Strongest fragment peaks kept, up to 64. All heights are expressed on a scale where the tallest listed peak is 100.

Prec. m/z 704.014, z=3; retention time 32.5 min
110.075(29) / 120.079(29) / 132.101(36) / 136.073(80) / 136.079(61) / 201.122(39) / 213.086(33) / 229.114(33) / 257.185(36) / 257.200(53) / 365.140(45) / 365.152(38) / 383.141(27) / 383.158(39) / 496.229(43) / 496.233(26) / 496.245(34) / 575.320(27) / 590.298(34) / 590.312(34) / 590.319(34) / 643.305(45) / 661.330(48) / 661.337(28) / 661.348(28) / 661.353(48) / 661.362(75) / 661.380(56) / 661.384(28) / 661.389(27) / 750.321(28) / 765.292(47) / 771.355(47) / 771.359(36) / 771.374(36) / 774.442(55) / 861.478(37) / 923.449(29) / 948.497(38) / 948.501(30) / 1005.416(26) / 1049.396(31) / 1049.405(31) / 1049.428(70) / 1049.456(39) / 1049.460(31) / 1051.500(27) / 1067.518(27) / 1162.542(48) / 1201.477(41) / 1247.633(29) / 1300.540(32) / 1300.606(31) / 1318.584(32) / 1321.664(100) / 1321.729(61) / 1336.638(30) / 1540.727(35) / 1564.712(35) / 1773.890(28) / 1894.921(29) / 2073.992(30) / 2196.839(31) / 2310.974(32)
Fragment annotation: 132.101 is y1, 590.312 is y6, 661.353 is y7, 774.442 is y8, 861.478 is y9, 948.501 is y10, 213.086 is b2, 643.305 is b6, 771.355 is b7, 1049.456 is b9, 1162.542 is b10, 1336.638 is b12, 1321.664 is y13-H2O, 661.337 is y13-H2O++, 383.158 is b4-H2O, 496.245 is b5-H2O, 1318.584 is b12-H2O, 136.073 is imm Y
Best hit: DPSTLEQYDLSSLAKSEGGL (very high, 99%)
Formula: C90H144N22O36
Explained intensity: 32%
Cleavages seen: 10 of 19
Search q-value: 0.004
Protein's organism: Homo sapiens
Order not shown by the fragments: D1-P2, S3-E6, Y8-D9, K15-G19

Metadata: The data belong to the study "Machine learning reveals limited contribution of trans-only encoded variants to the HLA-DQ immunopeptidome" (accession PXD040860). Species sampled: Homo sapiens. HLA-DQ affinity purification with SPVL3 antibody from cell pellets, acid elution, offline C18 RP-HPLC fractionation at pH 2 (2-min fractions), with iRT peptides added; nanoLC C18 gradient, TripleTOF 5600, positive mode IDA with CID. Digestion protocol: none (no protease). The instrument in this experiment was TripleTOF 5600.